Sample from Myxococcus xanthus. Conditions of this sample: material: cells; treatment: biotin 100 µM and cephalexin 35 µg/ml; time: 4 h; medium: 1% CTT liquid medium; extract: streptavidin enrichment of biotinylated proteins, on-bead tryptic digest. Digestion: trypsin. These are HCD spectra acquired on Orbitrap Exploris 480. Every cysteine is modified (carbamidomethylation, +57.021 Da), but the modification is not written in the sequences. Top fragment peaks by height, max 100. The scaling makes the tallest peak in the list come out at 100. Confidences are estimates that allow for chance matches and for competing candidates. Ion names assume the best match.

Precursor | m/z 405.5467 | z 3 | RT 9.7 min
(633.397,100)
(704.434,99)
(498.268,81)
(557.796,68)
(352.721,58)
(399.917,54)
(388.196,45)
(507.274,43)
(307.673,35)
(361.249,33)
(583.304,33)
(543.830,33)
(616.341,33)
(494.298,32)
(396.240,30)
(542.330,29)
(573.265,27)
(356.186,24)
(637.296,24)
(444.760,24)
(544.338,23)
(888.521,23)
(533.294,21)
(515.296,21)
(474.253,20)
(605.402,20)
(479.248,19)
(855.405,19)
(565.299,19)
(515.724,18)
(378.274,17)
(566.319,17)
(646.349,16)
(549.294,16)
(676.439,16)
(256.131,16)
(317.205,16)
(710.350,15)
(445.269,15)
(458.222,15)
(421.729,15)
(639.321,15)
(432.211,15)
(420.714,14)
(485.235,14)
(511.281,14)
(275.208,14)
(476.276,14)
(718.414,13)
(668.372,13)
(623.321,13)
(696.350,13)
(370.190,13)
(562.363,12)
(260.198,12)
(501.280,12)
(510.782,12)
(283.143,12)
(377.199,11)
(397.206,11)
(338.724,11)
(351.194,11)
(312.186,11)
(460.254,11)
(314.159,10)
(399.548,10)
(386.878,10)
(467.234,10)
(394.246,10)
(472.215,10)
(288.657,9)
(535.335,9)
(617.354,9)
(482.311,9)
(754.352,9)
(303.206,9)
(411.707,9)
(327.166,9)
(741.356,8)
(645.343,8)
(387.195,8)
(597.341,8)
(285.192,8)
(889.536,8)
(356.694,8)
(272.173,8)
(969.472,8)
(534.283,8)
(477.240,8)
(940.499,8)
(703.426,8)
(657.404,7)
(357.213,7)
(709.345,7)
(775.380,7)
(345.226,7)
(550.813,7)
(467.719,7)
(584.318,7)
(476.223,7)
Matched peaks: [(476.28, "y4+"), (510.78, "y8++"), (351.19, "b3+ +GHR"), (479.25, "b4+ +Q"), (288.66, "b5++ +P"), (370.19, "b6++ +Y"), (420.71, "b7++ +T"), (969.47, "b8+ +E"), (485.24, "b8++"), (357.21, "y3-H2O+"), (411.71, "b7-H2O++"), (476.22, "b8-H2O++"), (399.55, "precursor-H2O+++"), (511.28, "y8++ isotope")]
Likeliest peptide: GHRQPYTEVK, 0.90
Chemical formula: C53H83N17O16
Error: -1.7 ppm
Share of listed intensity explained: 9%
Bonds covered: 7 of 9
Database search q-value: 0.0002
Source protein: Large ribosomal subunit protein bL21 (rplU, Q1DC97)
Protein's organism: Myxococcus xanthus
Measured neutral mass: 1213.618 Da